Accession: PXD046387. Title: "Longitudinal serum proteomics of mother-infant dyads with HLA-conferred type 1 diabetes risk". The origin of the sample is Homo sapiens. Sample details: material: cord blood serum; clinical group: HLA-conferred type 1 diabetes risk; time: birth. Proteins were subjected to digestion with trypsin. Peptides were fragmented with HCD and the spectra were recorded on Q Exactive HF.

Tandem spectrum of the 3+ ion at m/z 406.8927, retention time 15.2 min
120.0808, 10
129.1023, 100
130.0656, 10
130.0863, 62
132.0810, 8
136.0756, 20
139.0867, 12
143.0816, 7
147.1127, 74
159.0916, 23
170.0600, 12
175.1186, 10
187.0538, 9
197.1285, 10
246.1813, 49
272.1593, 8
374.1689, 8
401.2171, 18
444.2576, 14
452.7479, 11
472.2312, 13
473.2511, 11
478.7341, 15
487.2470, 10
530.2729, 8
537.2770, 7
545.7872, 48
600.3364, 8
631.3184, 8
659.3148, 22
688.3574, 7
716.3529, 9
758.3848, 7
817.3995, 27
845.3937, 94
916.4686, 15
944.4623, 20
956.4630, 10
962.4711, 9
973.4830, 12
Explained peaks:
129.10 → y1-H2O
147.11 → y1
130.09 → y1-NH3
246.18 → y2
545.79 → y8^2+
159.09 → W immonium
401.22 → precursor-NH3^3+
478.73 → b7-NH3^2+
472.23 → internal WER
973.48 → b7
452.75 → y7^2+
956.46 → b7-NH3
120.08 → F immonium
487.25 → b7^2+
374.17 → internal PFE
530.27 → internal ERPF
537.28 → y8-NH3^2+
First choice: KWERPFEVK (prob. 99%)
PTMs: none; Chemical formula: C58H87N15O14; Share of listed intensity explained: 57%; Backbone bonds with an ion: 4 of 8; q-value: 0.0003; Species: Homo sapiens; Neutral mass: 1217.656 Da; Termini: one end was not made by the enzyme; Order not fixed by the main ion series: E3-E7